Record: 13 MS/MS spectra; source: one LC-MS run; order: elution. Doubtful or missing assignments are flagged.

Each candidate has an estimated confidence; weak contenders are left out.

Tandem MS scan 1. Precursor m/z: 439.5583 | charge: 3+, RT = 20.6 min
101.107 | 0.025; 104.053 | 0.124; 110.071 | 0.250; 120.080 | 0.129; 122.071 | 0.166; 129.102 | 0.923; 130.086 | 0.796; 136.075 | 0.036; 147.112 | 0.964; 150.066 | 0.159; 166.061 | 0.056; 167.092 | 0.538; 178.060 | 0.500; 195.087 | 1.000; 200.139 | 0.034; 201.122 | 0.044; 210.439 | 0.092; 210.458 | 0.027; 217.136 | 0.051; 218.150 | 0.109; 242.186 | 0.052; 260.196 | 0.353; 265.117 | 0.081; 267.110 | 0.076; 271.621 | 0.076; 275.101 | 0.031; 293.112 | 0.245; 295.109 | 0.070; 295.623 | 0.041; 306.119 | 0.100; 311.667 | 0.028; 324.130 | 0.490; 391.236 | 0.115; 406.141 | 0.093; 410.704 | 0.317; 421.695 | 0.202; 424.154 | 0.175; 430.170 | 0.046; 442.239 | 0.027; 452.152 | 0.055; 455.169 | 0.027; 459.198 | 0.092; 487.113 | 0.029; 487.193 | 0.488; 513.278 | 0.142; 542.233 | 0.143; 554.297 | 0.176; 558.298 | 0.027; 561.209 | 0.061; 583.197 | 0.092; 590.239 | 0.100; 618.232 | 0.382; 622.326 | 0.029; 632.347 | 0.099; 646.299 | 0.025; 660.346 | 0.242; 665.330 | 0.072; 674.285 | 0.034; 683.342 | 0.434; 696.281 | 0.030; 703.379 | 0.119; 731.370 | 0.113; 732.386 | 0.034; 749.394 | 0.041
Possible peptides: no reliable match
Part of the spectrum fits: GHEYMLK/2 at m/z 439.22, with y1 147.112, b2 195.087, y2 260.196, b3 324.130, y3 391.236, b4 487.193, y4 554.297, b5 618.232, y5 683.342

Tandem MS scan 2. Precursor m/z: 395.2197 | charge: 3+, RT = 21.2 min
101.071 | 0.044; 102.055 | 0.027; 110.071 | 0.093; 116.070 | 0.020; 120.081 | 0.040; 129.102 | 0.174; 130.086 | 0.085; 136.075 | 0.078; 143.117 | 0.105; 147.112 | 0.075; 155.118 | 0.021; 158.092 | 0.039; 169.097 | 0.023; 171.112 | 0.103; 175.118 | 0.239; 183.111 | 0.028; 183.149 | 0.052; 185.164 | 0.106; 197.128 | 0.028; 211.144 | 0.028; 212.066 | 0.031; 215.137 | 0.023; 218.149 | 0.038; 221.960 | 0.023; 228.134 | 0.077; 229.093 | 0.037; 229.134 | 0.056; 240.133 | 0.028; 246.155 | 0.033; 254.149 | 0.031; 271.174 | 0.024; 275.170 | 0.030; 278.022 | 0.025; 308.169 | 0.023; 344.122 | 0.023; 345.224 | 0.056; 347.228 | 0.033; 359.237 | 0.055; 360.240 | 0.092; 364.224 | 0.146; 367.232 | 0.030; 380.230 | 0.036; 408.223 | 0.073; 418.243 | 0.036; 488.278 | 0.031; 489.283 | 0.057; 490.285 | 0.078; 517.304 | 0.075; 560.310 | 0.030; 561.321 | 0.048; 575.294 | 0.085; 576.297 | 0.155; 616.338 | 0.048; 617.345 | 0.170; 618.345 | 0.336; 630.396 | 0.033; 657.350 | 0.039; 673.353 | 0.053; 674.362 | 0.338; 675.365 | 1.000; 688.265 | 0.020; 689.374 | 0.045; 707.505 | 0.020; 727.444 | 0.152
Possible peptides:
1. INNDPLVKDR (prob. 60%)
2. INNDPIVKDR (prob. 30%)
These differ only by I and L, which have the same mass.
Labelled peaks (first sequence):
175.118: y1
418.243: y3
517.304: y4
630.396: y5
727.444: y6
364.224: y6++
228.134: b2
158.092: y1-NH3

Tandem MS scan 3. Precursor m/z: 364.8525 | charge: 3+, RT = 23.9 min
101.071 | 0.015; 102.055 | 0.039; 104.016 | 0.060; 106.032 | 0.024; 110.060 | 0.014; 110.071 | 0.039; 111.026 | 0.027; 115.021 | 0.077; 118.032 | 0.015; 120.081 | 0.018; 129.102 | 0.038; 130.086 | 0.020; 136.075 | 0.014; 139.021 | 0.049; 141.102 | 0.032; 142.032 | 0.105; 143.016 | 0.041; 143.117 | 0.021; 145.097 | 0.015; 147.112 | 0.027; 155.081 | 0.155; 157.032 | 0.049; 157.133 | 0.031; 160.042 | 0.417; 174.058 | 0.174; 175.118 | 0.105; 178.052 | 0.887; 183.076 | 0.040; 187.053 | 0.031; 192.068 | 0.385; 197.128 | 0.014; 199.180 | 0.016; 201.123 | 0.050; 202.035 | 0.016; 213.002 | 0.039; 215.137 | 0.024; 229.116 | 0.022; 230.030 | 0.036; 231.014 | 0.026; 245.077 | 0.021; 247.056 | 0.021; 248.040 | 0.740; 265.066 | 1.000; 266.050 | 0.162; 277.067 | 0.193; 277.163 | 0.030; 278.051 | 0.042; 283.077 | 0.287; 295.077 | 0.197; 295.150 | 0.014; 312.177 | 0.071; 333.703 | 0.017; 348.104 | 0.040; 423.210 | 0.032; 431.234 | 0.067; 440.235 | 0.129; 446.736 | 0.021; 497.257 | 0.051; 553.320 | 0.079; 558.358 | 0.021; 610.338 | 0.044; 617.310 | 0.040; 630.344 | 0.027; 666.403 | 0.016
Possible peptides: no reliable match

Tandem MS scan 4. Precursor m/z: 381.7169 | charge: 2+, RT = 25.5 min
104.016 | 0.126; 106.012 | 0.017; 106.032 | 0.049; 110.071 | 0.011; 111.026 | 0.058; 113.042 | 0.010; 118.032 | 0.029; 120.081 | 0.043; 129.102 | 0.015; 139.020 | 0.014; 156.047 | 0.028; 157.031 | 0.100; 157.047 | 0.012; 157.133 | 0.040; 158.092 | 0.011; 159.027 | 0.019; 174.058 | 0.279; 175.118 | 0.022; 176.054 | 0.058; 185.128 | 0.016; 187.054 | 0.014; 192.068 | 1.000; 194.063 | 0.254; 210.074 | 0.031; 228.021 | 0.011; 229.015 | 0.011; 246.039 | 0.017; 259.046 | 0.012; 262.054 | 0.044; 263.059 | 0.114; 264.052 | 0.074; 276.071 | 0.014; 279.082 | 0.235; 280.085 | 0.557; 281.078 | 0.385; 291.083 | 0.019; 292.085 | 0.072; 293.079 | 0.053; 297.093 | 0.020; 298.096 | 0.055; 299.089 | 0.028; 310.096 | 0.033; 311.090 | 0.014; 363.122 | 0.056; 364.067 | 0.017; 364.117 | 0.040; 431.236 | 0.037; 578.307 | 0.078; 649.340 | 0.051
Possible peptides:
1. LAFANAR (prob. 65%)
2. none of these (prob. 35%)
Labelled peaks:
175.118: y1
431.236: y4
578.307: y5
649.340: y6
185.128: b2
158.092: y1-NH3
157.133: a2
120.081: F immonium

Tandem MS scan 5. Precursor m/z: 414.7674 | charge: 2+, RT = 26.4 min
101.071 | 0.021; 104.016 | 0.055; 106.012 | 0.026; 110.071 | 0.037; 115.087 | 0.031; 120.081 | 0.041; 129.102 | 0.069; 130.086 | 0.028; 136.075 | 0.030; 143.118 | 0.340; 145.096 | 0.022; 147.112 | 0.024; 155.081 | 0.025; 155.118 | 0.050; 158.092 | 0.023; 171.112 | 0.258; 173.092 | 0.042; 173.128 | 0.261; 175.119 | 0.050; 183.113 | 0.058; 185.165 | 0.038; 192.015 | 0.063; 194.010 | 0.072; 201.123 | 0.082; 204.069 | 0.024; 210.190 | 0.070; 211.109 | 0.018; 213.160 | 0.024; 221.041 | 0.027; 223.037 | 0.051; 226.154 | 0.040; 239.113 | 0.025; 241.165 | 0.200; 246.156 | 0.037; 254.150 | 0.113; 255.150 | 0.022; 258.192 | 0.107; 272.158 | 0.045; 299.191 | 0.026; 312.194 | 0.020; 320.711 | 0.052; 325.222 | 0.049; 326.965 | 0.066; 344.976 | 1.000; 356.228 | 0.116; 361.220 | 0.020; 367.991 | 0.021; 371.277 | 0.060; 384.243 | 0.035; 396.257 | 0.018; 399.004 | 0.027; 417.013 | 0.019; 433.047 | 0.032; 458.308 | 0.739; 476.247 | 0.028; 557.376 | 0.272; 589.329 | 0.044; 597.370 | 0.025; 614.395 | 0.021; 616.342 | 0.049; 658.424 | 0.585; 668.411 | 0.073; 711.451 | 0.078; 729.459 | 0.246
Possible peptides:
1. VATVVALR (prob. 85%)
2. none of these (prob. 15%)
Monoisotopic mass: 827.5229 Da
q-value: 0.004
Labelled peaks:
175.119: y1
458.308: y4
557.376: y5
658.424: y6
729.459: y7
171.112: b2
272.158: b3
158.092: y1-NH3
320.711: y6-H2O++
711.451: y7-H2O
356.228: y7-H2O++
254.150: b3-H2O
143.118: a2
145.096: int AT-CO
155.081: int AT-H2O
173.092: int AT
173.128: int TV-CO
183.113: int TV-H2O
201.123: int TV

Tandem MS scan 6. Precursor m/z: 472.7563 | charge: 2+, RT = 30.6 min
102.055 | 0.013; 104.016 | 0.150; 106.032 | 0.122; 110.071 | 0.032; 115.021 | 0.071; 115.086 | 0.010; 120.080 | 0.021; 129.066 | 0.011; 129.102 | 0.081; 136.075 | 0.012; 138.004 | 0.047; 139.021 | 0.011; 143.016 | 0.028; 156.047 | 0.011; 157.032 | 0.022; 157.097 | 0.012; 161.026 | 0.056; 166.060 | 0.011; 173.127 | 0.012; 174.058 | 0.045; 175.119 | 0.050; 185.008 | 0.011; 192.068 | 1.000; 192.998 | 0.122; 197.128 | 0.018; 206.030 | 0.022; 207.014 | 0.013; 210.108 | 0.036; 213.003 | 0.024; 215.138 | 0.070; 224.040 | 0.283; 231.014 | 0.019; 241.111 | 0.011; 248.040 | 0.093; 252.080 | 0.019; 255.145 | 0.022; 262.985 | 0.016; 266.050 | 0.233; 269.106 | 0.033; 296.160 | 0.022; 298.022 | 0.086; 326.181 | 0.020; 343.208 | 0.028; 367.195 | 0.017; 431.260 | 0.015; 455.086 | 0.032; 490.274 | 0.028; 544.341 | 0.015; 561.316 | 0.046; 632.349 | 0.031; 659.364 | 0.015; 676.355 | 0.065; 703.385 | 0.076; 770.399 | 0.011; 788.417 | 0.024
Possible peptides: no confident match

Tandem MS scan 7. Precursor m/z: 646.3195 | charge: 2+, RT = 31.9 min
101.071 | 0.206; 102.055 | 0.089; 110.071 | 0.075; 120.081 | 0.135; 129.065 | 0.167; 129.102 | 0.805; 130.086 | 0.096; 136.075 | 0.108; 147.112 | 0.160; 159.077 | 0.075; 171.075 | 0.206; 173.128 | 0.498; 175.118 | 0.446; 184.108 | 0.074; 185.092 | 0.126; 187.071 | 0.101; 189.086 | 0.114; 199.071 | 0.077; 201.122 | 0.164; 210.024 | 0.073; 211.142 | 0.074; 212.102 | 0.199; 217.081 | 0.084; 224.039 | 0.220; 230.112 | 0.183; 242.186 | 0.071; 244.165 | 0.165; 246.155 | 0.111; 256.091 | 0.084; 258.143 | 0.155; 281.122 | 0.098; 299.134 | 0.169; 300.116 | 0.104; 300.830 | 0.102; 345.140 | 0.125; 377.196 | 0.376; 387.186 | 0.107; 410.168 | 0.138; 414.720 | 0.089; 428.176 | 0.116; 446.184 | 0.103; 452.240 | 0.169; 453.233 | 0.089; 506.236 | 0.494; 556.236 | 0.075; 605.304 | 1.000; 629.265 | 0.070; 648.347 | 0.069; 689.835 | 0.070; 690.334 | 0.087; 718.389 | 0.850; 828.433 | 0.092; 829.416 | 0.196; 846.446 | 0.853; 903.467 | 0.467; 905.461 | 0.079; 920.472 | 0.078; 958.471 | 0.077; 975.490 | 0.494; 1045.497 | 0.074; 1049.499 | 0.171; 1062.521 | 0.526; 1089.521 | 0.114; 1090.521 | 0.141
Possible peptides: none found

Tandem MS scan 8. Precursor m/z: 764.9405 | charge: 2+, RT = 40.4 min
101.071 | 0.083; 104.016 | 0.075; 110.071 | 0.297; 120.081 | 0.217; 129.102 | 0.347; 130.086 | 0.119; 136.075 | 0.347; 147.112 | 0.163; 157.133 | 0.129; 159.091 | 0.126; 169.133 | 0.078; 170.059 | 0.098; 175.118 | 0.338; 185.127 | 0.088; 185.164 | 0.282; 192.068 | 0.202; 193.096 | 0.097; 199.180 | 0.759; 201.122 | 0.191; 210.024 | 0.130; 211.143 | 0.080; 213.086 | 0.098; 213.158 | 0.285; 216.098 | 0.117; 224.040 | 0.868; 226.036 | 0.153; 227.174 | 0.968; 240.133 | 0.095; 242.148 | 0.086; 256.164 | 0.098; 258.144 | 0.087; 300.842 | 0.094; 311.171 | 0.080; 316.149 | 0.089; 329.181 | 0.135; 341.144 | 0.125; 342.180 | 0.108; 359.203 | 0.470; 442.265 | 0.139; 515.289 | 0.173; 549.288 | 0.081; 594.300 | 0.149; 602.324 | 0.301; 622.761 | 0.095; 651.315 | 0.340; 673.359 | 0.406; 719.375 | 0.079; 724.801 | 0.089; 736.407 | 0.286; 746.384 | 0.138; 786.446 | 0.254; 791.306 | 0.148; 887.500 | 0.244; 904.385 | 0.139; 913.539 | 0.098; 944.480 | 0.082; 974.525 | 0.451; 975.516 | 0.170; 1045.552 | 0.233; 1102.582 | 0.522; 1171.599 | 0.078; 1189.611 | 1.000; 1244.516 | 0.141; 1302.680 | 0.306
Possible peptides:
1. LLLSAGSNVNALTQK (prob. 80%)
2. LLLSGASNVNALTQK (prob. 5%)
These differ by one swap of neighbours.
Labelled peaks (first sequence):
147.112: y1
887.500: y8
974.525: y9
1102.582: y11
1189.611: y12
227.174: b2
129.102: y1-H2O
130.086: y1-NH3
258.144: y2-NH3
1171.599: y12-H2O
199.180: a2
216.098: int SAG
329.181: int LSAG
101.071: Q immonium

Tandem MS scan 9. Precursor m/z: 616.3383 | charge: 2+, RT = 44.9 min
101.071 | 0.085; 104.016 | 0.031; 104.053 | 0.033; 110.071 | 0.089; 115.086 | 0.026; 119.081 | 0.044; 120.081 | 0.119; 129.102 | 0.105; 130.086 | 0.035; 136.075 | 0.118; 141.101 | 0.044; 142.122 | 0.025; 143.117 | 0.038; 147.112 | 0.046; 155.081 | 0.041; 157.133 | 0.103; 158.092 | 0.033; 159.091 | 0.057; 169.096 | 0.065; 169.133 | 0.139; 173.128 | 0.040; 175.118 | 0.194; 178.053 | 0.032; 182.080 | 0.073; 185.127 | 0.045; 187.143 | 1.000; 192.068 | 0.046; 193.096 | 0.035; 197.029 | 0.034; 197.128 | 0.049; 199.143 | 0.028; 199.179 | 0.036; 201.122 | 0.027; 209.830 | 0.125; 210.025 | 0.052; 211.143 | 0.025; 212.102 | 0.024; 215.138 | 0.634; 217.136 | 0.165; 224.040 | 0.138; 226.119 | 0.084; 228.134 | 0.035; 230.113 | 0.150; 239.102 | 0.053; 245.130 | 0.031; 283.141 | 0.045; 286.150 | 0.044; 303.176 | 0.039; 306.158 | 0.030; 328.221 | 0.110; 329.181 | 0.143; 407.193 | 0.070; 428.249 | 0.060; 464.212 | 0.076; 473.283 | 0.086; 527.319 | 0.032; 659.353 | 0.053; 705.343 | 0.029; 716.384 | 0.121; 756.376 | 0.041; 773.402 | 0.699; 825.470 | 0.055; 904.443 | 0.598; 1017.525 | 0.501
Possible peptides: no peptide assigned

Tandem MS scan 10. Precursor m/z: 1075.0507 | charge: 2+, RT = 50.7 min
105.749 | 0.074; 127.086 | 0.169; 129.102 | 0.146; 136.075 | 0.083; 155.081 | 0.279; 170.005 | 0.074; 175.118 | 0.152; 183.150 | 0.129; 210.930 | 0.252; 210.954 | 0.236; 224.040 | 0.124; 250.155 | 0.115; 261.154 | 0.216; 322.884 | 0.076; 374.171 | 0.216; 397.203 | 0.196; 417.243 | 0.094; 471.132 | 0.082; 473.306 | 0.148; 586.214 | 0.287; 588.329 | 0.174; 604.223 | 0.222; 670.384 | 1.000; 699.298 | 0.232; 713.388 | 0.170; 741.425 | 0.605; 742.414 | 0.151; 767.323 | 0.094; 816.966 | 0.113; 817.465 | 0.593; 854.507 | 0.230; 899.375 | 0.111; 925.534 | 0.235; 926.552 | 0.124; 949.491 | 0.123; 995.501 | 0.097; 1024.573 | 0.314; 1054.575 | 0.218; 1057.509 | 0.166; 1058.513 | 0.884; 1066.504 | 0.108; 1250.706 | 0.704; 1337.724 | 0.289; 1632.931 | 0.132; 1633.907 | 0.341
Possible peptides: unidentified

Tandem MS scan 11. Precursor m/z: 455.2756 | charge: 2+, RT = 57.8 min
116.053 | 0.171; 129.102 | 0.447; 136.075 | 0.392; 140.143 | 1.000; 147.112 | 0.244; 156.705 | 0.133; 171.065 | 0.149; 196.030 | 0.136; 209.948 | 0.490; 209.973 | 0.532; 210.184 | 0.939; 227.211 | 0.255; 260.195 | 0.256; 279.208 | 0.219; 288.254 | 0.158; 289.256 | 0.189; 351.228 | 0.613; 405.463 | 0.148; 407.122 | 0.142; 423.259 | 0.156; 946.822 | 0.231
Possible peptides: not identified

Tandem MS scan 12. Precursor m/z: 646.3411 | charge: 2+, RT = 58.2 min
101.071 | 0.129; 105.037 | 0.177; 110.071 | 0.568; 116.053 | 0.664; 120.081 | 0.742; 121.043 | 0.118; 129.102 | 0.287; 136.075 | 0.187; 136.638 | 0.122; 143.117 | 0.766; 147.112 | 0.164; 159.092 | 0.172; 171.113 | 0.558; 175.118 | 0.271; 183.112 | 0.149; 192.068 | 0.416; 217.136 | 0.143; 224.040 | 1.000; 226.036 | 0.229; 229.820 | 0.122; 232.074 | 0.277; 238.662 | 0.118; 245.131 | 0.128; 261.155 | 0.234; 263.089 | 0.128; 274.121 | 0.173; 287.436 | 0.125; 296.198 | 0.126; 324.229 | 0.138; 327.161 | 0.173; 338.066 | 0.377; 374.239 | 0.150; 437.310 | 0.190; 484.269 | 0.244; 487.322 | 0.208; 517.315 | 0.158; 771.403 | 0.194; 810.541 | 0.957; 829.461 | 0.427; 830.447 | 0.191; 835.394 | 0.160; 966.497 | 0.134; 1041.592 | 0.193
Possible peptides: no reliable match

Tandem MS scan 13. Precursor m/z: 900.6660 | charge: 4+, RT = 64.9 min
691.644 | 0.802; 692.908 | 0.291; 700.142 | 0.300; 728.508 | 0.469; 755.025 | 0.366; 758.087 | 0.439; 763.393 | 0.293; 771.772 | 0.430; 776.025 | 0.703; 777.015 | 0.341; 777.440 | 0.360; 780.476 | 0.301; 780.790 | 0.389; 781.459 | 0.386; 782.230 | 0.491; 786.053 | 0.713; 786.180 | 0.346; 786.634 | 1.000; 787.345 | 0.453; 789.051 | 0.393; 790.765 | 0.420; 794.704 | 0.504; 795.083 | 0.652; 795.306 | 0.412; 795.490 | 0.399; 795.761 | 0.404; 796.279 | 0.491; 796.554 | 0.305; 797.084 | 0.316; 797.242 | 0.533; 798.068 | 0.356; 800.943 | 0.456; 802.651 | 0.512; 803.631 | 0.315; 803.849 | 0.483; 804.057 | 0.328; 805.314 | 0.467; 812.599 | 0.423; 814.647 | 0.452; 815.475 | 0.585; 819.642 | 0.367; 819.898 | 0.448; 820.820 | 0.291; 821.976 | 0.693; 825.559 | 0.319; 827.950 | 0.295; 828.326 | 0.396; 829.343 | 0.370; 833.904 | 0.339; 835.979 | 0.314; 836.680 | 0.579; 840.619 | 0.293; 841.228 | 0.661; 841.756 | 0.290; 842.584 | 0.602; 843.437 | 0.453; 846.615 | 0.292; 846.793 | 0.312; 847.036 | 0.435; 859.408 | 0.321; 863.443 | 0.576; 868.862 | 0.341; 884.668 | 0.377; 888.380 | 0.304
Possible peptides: no peptide assigned

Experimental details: Proteins were proteolysed with trypsin. Mass spectrometer: Q Exactive HF.